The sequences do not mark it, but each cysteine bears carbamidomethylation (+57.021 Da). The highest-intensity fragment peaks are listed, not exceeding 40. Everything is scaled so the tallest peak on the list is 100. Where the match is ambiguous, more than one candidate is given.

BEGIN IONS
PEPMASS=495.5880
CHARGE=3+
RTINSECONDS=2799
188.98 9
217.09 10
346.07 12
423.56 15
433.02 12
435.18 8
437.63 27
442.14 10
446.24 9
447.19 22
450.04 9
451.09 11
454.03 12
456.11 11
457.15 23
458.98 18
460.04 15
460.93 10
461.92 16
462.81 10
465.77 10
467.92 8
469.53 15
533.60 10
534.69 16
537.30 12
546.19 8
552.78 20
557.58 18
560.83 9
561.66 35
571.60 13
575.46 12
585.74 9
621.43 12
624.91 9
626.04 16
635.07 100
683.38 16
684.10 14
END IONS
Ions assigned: y10(2+) (561.66), y11(2+) +F (635.07), b2 +DT (217.09), b7(2+) (442.14), b12(2+) (683.38)
Candidate sequences:
1. DTFEPRHIGPSKT, probability 0.90
Mods: none | Calculated monoisotopic mass: 1483.7419 Da | Mass error: +0.2 ppm | Explained intensity: 27% | Backbone bonds with an ion: 4 of 12 | Species: Schizosaccharomyces pombe | Order not fixed by the main ion series: D1-T2, E4-H7, I8-K12

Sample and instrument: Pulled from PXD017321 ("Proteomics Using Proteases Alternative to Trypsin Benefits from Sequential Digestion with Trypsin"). Sample organism: Schizosaccharomyces pombe OY26. Recorded for this sample: strain: oy26; material: whole cell lysate; extract: in-gel digest with AspN. The enzyme used for digestion was Asp-N. Run on LTQ Orbitrap Elite, fragmented with CID. Fragments were measured at unit resolution, so match them within 0.5 m/z.